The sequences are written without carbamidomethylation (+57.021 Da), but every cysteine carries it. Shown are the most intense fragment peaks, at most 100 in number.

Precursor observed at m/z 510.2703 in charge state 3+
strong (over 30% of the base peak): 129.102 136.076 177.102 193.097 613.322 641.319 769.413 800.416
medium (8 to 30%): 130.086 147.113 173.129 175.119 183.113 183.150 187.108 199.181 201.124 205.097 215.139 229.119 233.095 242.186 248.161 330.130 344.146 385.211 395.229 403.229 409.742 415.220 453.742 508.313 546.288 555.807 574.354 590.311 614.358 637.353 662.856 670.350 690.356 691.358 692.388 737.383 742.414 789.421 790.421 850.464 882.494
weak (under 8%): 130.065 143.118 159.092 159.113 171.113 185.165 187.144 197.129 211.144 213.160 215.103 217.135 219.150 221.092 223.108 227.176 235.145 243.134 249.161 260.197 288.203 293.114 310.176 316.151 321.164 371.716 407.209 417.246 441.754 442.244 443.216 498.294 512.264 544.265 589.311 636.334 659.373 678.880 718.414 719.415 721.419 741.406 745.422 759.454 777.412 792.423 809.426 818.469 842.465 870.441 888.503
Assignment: GFVDDIIKPHMTR, confident
Precursor mass error: +1.5 ppm; Explained intensity: 34%; Bonds covered: 10 of 12; Measured neutral mass: 1527.789 Da
Marked peaks: y1+ = 175.119, y3+ = 407.209, y4+ = 544.265, y5+ = 641.319, y5++ = 321.164, y6+ = 769.413, y6++ = 385.211, y7+ = 882.494, y7++ = 441.754, y8++ = 498.294, y9++ = 555.807, y10++ = 613.322, y11++ = 662.856, b2+ = 205.097, a2+ = 177.102, VDD internal = 330.130, DDI internal = 344.146, VDDI internal = 443.216

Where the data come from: Digestion protease: trypsin. The data come from Orbitrap Fusion Lumos.